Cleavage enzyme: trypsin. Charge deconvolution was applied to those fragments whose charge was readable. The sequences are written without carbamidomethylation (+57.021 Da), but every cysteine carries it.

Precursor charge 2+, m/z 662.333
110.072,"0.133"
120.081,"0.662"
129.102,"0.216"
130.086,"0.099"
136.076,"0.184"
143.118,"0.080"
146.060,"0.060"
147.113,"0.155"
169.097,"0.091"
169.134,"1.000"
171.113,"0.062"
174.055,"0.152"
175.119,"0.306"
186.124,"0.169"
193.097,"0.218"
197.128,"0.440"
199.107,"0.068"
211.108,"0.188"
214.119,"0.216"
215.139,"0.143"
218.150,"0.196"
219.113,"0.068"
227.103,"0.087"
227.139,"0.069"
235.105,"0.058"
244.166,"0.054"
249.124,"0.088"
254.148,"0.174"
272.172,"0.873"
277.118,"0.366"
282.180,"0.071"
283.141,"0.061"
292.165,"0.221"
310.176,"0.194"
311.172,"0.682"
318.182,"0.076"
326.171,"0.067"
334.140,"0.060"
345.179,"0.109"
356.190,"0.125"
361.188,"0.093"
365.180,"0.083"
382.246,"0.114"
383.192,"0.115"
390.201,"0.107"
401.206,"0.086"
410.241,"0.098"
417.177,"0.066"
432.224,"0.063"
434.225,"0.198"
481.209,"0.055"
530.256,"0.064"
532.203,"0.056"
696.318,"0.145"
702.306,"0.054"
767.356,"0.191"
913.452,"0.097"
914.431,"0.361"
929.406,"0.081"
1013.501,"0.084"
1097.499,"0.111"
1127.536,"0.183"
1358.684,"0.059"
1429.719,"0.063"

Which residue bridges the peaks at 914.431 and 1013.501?
Gap of 99.070 observed, consistent with residue mass 99.068 for valine (V).

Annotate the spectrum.
immonium F at 120.081; y(1)-H2O at 129.102; y(1)-NH3 at 130.086; y(1) at 147.113; a(2) at 169.134; VN-CO internal at 186.124; b(2) at 197.128; VN internal at 214.119; y(2) at 218.150; FA internal at 219.113; b(3) at 311.172; VFA internal at 318.182; AFD internal at 334.140; NVF internal at 361.188; a(4) at 382.246; b(4) at 410.241; NVFA internal at 432.224; y(4) at 434.225; FAFD internal at 481.209; y(6) at 696.318; y(7) at 767.356; y(8) at 914.431; y(9) at 1013.501; y(10) at 1127.536

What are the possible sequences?
PVNVFAFDSEAK
Confidence: 99%

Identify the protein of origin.
Inorganic pyrophosphatase (LOC118282016, A0A9R0ETK2, Spodoptera frugiperda), residues 250 to 261.

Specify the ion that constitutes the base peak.
The ion a(2) gives the peak at m/z 169.134; it corresponds to the first 2 residues (PV), charge 1+, minus CO.

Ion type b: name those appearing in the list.
b2, b3 and b4.

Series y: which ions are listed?
y1, y2, y4, y6, y7, y8, y9 and y10.